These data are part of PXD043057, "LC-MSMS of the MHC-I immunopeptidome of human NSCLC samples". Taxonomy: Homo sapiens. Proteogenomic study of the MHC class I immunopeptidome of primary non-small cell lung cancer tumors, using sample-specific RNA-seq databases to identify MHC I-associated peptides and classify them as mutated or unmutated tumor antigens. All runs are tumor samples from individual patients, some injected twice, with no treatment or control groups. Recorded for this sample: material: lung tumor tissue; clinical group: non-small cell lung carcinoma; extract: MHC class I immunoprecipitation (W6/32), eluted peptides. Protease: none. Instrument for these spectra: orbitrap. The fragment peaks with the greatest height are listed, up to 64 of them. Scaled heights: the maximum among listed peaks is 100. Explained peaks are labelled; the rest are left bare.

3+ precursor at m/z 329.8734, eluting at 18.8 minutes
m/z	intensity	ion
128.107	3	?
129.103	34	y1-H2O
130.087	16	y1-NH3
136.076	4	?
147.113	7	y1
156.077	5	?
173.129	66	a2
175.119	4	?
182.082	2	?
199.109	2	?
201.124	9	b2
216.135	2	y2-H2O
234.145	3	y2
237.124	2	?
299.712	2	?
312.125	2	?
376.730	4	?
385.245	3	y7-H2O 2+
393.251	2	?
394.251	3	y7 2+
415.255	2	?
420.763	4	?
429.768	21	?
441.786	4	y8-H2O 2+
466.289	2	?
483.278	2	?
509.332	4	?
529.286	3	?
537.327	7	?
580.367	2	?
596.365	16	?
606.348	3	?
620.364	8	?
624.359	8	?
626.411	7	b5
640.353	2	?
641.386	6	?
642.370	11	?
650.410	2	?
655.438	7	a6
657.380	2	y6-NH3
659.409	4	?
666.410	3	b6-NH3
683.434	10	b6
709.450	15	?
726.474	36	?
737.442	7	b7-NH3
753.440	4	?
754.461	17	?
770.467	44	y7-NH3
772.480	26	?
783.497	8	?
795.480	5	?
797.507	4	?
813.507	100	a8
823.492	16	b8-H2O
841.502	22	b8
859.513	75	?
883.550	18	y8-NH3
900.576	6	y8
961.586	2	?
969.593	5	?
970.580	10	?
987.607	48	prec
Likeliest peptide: SLLRRGASK
Match confidence: 99%
Error: -0.1 ppm; Source protein: Nuclear mitotic apparatus protein 1 (NUMA1, Q14980); Organism: Homo sapiens; Measured neutral mass: 986.598 Da; Stretches of unproven order: L3-R5